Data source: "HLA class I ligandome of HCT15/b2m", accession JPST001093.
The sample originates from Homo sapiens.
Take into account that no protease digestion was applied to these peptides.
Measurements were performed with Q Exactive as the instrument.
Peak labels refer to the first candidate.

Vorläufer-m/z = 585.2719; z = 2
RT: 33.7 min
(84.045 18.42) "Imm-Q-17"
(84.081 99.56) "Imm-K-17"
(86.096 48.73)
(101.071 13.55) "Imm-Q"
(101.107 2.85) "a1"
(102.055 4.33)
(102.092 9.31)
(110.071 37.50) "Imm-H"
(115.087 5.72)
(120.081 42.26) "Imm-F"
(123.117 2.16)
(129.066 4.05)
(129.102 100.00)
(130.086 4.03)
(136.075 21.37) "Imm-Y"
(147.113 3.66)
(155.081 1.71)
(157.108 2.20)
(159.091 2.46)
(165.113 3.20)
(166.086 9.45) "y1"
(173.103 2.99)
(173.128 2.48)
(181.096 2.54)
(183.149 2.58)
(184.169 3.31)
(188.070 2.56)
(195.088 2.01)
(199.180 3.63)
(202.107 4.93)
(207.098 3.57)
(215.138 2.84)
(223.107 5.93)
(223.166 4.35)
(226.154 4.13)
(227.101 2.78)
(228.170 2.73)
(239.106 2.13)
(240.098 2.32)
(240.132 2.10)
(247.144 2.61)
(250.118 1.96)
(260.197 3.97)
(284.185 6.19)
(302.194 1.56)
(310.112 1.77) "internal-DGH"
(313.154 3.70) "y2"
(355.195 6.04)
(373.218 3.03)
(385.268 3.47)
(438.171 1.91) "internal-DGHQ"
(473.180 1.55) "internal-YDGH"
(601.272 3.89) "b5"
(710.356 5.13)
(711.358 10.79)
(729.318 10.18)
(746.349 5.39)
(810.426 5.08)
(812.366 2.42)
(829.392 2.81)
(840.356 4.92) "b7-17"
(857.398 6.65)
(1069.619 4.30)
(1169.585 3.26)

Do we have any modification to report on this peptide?
No modification to report.

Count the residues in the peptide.
The peptide has 9 residues.

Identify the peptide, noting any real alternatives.
KYDGHQQFF [firm, 98%]

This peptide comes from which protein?
E3 ubiquitin-protein ligase SIAH1 (SIAH1, Q8IUQ4), residues 198 to 206.

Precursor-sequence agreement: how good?
m/z (calc) = 585.2724; error = -0.8 ppm.

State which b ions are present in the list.
b5.

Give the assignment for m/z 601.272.
m/z: 601.272 | Ion: b5 | Description: the first 5 residues (KYDGH), charge 1+